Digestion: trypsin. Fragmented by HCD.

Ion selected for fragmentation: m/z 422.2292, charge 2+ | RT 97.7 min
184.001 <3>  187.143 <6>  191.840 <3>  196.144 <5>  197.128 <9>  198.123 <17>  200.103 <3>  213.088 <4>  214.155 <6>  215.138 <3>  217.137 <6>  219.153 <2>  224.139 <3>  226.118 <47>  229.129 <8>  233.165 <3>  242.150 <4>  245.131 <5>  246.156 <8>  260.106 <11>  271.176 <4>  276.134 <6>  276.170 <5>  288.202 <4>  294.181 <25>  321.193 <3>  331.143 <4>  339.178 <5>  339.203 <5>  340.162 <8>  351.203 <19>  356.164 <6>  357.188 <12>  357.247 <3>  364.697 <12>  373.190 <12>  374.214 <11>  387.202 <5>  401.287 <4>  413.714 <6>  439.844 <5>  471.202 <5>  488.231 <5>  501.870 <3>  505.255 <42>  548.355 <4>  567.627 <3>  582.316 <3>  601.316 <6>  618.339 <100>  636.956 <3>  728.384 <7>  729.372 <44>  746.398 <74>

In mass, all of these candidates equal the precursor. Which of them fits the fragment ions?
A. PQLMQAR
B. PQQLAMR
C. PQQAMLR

It is A, PQLMQAR.

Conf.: 99%
Ions assigned: 198.123 (a2); 200.103 (QA internal); 214.155 (QL-CO internal); 217.137 (LM-CO internal); 226.118 (b2); 229.129 (y2-NH3); 242.150 (QL internal); 245.131 (LM internal); 246.156 (y2); 260.106 (MQ internal); 321.193 (b3-H2O); 331.143 (MQA internal); 339.203 (b3); 357.188 (y3-NH3); 373.190 (QLM internal); 374.214 (y3); 413.714 (parent-NH3++); 488.231 (y4-NH3); 505.255 (y4); 601.316 (y5-NH3); 618.339 (y5); 729.372 (y6-NH3); 746.398 (y6)